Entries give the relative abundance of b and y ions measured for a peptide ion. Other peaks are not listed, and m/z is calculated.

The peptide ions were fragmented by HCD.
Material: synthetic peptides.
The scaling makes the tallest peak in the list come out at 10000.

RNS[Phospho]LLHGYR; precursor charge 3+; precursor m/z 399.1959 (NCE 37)
<pre>
mz 175.12 intensity 3501 = y1
mz 266.63 intensity 4399 = y4(2+)
mz 271.15 intensity 4500 = b2
mz 323.18 intensity 100 = y5(2+)
mz 338.18 intensity 700 = y2
mz 395.20 intensity 10000 = y3
mz 438.15 intensity 100 = b3
mz 532.26 intensity 5000 = y4
mz 645.35 intensity 700 = y5
</pre>

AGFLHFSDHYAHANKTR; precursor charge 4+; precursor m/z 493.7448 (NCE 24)
<pre>
mz 129.07 intensity 1428 = b2
mz 276.13 intensity 1428 = b3
mz 295.17 intensity 1428 = y5(2+)
mz 366.52 intensity 1428 = y9(3+)
mz 480.75 intensity 2142 = y8(2+)
mz 482.90 intensity 2856 = y12(3+)
mz 528.59 intensity 8569 = y13(3+)
mz 549.28 intensity 1428 = y9(2+)
mz 566.28 intensity 5713 = y14(3+)
mz 615.30 intensity 5713 = y15(3+)
mz 634.31 intensity 10000 = y16(3+)
mz 650.31 intensity 714 = y11(2+)
mz 723.85 intensity 1428 = y12(2+)
</pre>

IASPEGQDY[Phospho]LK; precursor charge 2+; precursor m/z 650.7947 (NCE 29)
<pre>
mz 147.11 intensity 400 = y1
mz 185.13 intensity 2800 = b2
mz 260.20 intensity 200 = y2
mz 272.16 intensity 1400 = b3
mz 503.23 intensity 400 = y3
mz 515.22 intensity 10000 = y8(2+)
mz 558.73 intensity 6699 = y9(2+)
mz 594.25 intensity 200 = y10(2+)
mz 618.25 intensity 600 = y4
mz 803.33 intensity 2900 = y6
mz 932.38 intensity 1000 = y7
mz 1029.43 intensity 4600 = y8
mz 1116.46 intensity 2700 = y9
mz 1187.50 intensity 1300 = y10
</pre>

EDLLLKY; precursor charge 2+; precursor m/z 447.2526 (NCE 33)
<pre>
mz 182.08 intensity 2400 = y1
mz 245.08 intensity 2900 = b2
mz 268.68 intensity 200 = y4(2+)
mz 310.18 intensity 10000 = y2
mz 358.16 intensity 1700 = b3
mz 423.26 intensity 4600 = y3
mz 471.24 intensity 200 = b4
mz 536.34 intensity 2900 = y4
mz 649.43 intensity 1000 = y5
mz 764.46 intensity 300 = y6
</pre>

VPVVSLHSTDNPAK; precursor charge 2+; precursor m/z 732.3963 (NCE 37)
<pre>
mz 147.11 intensity 1600 = y1
mz 197.13 intensity 10000 = b2
mz 218.15 intensity 900 = y2
mz 296.20 intensity 5601 = b3
mz 315.20 intensity 3899 = y3
mz 395.27 intensity 900 = b4
mz 429.25 intensity 2300 = y4
mz 435.21 intensity 1000 = y8(2+)
mz 482.30 intensity 400 = b5
mz 491.75 intensity 200 = y9(2+)
mz 518.28 intensity 300 = b10(2+)
mz 535.27 intensity 600 = y10(2+)
mz 544.27 intensity 500 = y5
mz 575.30 intensity 500 = b11(2+)
mz 584.80 intensity 1200 = y11(2+)
mz 595.38 intensity 300 = b6
mz 634.34 intensity 500 = y12(2+)
mz 645.32 intensity 1100 = y6
mz 682.86 intensity 1300 = y13(2+)
mz 732.35 intensity 3799 = y7
mz 819.47 intensity 200 = b8
mz 869.41 intensity 3899 = y8
mz 982.50 intensity 1200 = y9
mz 1035.55 intensity 500 = b10
mz 1069.53 intensity 3401 = y10
mz 1149.59 intensity 1100 = b11
mz 1168.60 intensity 1801 = y11
mz 1267.66 intensity 1100 = y12
mz 1364.72 intensity 300 = y13
</pre>

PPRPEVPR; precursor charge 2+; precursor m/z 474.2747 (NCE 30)
<pre>
mz 175.12 intensity 4600 = y1
mz 195.11 intensity 400 = b2
mz 272.17 intensity 1899 = y2
mz 289.16 intensity 300 = b5(2+)
mz 299.17 intensity 300 = y5(2+)
mz 338.69 intensity 300 = b6(2+)
mz 351.21 intensity 3201 = b3
mz 371.24 intensity 5200 = y3
mz 377.22 intensity 6401 = y6(2+)
mz 387.22 intensity 400 = b7(2+)
mz 425.75 intensity 6602 = y7(2+)
mz 577.31 intensity 6099 = b5
mz 597.34 intensity 10000 = y5
mz 676.38 intensity 5498 = b6
mz 773.43 intensity 1400 = b7
mz 850.49 intensity 300 = y7
</pre>

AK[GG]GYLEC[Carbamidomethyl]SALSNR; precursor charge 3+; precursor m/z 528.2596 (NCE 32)
<pre>
mz 175.12 intensity 1000 = y1
mz 245.14 intensity 300 = y4(2+)
mz 289.16 intensity 600 = y2
mz 314.18 intensity 600 = b2
mz 324.18 intensity 300 = b5(2+)
mz 371.20 intensity 200 = b3
mz 376.19 intensity 5698 = y3
mz 388.70 intensity 800 = b6(2+)
mz 404.19 intensity 500 = y7(2+)
mz 489.28 intensity 7700 = y4
mz 534.27 intensity 1899 = b4
mz 560.32 intensity 5400 = y5
mz 647.35 intensity 10000 = y6
mz 776.39 intensity 2100 = b6
mz 807.38 intensity 3000 = y7
mz 936.42 intensity 700 = b7
mz 1023.46 intensity 200 = b8
mz 1094.49 intensity 300 = b9
</pre>

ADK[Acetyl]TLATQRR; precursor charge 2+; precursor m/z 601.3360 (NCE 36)
<pre>
mz 175.12 intensity 2200 = y1
mz 187.07 intensity 300 = b2
mz 316.19 intensity 300 = y5(2+)
mz 357.18 intensity 2100 = b3
mz 372.73 intensity 400 = y6(2+)
mz 423.25 intensity 400 = y7(2+)
mz 458.22 intensity 900 = b4
mz 508.30 intensity 10000 = y8(2+)
mz 560.33 intensity 300 = y4
mz 565.82 intensity 700 = y9(2+)
mz 571.31 intensity 500 = b5
mz 631.36 intensity 600 = y5
mz 744.45 intensity 400 = y6
mz 845.50 intensity 500 = y7
mz 1027.55 intensity 500 = b9
</pre>

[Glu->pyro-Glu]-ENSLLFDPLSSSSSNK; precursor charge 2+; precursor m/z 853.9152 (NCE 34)
<pre>
mz 147.11 intensity 600 = y1
mz 226.08 intensity 500 = b2
mz 261.16 intensity 800 = y2
mz 313.11 intensity 4600 = b3
mz 348.19 intensity 700 = y3
mz 426.20 intensity 8701 = b4
mz 435.22 intensity 1100 = y4
mz 453.73 intensity 300 = y9(2+)
mz 522.25 intensity 1500 = y5
mz 539.28 intensity 2000 = b5
mz 609.28 intensity 1500 = y6
mz 696.32 intensity 2800 = y7
mz 809.40 intensity 500 = y8
mz 906.45 intensity 10000 = y9
mz 1021.48 intensity 4299 = y10
mz 1168.55 intensity 3799 = y11
mz 1281.63 intensity 1300 = y12
</pre>

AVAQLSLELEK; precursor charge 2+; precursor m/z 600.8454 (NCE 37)
<pre>
mz 147.11 intensity 1801 = y1
mz 171.11 intensity 10000 = b2
mz 242.15 intensity 2200 = b3
mz 276.16 intensity 2100 = y2
mz 370.21 intensity 500 = b4
mz 389.24 intensity 3601 = y3
mz 483.29 intensity 100 = b5
mz 518.28 intensity 2600 = y4
mz 631.37 intensity 1500 = y5
mz 718.40 intensity 4399 = y6
mz 831.48 intensity 3799 = y7
mz 959.54 intensity 600 = y8
mz 1030.58 intensity 1899 = y9
</pre>

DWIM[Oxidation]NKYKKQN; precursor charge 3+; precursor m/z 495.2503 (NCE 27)
<pre>
mz 133.06 intensity 400 = y1
mz 261.12 intensity 200 = y2
mz 302.11 intensity 2500 = b2
mz 389.21 intensity 200 = y3
mz 415.20 intensity 200 = b3
mz 461.76 intensity 400 = y7(2+)
mz 517.31 intensity 300 = y4
mz 535.28 intensity 2800 = y8(2+)
mz 591.82 intensity 10000 = y9(2+)
mz 676.34 intensity 300 = b10(2+)
mz 680.37 intensity 300 = y5
mz 684.86 intensity 300 = y10(2+)
mz 922.51 intensity 200 = y7
</pre>

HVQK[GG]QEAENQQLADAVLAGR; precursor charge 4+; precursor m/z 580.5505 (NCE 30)
<pre>
mz 175.12 intensity 800 = y1
mz 208.63 intensity 600 = y4(2+)
mz 232.14 intensity 1300 = y2
mz 237.13 intensity 800 = b2
mz 258.17 intensity 400 = y5(2+)
mz 303.18 intensity 4299 = y3
mz 304.17 intensity 600 = b4(2+)
mz 365.19 intensity 700 = b3
mz 368.20 intensity 600 = b5(2+)
mz 393.52 intensity 400 = b9(3+)
mz 416.26 intensity 10000 = y4
mz 432.72 intensity 700 = b6(2+)
mz 436.21 intensity 1200 = b10(3+)
mz 468.24 intensity 700 = b7(2+)
mz 478.90 intensity 800 = b11(3+)
mz 515.33 intensity 3899 = y5
mz 516.59 intensity 500 = b12(3+)
mz 532.76 intensity 1200 = b8(2+)
mz 540.27 intensity 400 = b13(3+)
mz 586.37 intensity 2800 = y6
mz 589.78 intensity 1801 = b9(2+)
mz 653.81 intensity 3101 = b10(2+)
mz 701.39 intensity 6602 = y7
mz 717.84 intensity 5698 = b11(2+)
mz 735.39 intensity 600 = b5
mz 772.43 intensity 5298 = y8
mz 774.38 intensity 1600 = b12(2+)
mz 864.43 intensity 500 = b6
mz 867.41 intensity 2100 = b14(2+)
mz 885.52 intensity 1200 = y9
mz 902.93 intensity 1300 = b15(2+)
mz 935.47 intensity 500 = b7
mz 952.47 intensity 300 = b16(2+)
mz 1064.51 intensity 700 = b8
</pre>

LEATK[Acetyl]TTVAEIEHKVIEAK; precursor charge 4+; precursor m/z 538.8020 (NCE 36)
<pre>
mz 147.11 intensity 5601 = y1
mz 218.15 intensity 9800 = y2
mz 243.13 intensity 10000 = b2
mz 314.17 intensity 3401 = b3
mz 347.19 intensity 2600 = y3
mz 412.75 intensity 1100 = y7(2+)
mz 460.28 intensity 2900 = y4
mz 533.82 intensity 3301 = y9(2+)
mz 559.34 intensity 1500 = y5
mz 598.34 intensity 3201 = y10(2+)
mz 633.86 intensity 9702 = y11(2+)
mz 683.39 intensity 5000 = y12(2+)
mz 687.44 intensity 3701 = y6
mz 733.91 intensity 3701 = y13(2+)
mz 784.44 intensity 1500 = y14(2+)
mz 824.50 intensity 3899 = y7
mz 953.54 intensity 4800 = y8
mz 1066.63 intensity 2600 = y9
mz 1266.71 intensity 1300 = y11
</pre>